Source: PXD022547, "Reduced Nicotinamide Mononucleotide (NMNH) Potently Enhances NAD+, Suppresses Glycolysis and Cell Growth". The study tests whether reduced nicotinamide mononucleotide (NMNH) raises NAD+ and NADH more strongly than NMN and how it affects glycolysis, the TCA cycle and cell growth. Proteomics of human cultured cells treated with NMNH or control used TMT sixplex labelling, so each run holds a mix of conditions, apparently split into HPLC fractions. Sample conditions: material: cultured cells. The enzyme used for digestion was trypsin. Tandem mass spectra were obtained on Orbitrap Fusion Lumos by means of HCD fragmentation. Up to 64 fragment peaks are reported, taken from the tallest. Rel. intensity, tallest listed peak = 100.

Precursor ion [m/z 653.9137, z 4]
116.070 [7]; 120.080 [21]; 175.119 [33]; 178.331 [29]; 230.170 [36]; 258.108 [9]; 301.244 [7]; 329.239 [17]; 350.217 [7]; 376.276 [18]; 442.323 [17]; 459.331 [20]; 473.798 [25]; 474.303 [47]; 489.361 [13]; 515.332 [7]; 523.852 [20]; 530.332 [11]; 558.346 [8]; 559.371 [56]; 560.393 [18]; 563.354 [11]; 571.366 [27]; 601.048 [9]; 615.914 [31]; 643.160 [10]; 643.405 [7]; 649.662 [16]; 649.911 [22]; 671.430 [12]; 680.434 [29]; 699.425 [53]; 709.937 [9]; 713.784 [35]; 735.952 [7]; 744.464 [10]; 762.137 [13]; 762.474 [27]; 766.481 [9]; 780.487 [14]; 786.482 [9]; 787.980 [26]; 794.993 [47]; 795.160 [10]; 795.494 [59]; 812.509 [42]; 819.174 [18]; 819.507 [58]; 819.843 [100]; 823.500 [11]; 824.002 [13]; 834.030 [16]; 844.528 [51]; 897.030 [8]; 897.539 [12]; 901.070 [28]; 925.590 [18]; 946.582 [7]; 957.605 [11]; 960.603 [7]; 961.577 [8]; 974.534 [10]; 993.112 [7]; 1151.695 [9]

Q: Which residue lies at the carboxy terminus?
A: R, arginine.

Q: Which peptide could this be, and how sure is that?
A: (+229.16)-VIEQLLVGLK(+229.16)DK(+229.16)DTVVR, 99%

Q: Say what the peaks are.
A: 175.119 y1, 230.170 intact tag, 258.108 internal-EQ, 301.244 a1, 329.239 b1, 442.323 b2, 473.798 y6^2, 474.303 y4, 530.332 y10^3, 563.354 y11^3, 571.366 b3, 601.048 y12^3, 649.662 prec-NH3^4, 649.911 prec-NH3^4 isotope, 671.430 a4, 699.425 b4, 709.937 y8^2, 713.784 b13^3, 762.137 y16^3, 762.474 y16^3 isotope, 766.481 y9^2, 780.487 b15^3, 786.482 y10-NH3^2, 794.993 y10^2, 795.494 y10^2 isotope, 812.509 b5, 834.030 b11^2, 844.528 y11^2, 901.070 y12^2, 925.590 b6, 946.582 y6, 957.605 y13^2

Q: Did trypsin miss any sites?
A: missed=2; after K10 and K12.

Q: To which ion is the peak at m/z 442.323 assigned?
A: m/z 442.323 = b2; the first 2 residues (VI), charge 1+.